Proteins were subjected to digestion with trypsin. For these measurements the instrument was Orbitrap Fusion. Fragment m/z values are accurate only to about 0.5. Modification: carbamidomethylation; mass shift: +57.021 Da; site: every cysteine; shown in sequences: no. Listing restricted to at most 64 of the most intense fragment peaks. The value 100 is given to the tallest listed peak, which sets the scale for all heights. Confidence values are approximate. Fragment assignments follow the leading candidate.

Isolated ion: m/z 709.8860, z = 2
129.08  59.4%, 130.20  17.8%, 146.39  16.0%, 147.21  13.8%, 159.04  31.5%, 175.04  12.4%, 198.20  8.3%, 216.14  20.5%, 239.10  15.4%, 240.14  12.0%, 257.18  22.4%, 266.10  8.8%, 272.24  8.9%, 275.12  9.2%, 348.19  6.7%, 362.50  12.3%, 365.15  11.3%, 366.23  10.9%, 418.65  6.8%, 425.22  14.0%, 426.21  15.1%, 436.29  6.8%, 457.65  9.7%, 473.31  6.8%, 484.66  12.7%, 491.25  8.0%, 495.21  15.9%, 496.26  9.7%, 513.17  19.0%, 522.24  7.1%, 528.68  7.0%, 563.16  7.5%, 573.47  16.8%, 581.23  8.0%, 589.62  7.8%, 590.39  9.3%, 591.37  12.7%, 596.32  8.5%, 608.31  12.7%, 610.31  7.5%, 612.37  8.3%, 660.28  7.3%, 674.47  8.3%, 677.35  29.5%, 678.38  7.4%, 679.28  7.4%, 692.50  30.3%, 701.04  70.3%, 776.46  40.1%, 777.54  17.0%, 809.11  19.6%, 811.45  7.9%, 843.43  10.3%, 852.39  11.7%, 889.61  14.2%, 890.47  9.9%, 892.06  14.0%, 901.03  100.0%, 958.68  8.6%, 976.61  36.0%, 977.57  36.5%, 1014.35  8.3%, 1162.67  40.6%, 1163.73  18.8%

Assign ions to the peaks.
275.12: y2 +KK, 491.25: y4 +ES, 590.39: y5 +V, 677.35: y6 +S, 776.46: y7 +V, 889.61: y8 +L, 976.61: y9 +S, 1162.67: y10 +W, 257.18: b2 +QQ, 129.08: y1-H2O, 473.31: y4-H2O, 660.28: y6-NH3, 436.29: y8-H2O++, 239.10: b2-H2O, 425.22: b3-H2O, 426.21: b3-NH3, 513.17: b4-NH3, 811.45: b7-H2O, 701.04: precursor-H2O++, 159.04: imm. W, 678.38: y6 isotope, 777.54: y7 isotope, 890.47: y8 isotope, 1163.73: y10 isotope

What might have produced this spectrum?
QQWSLVSVESKK, probability 0.99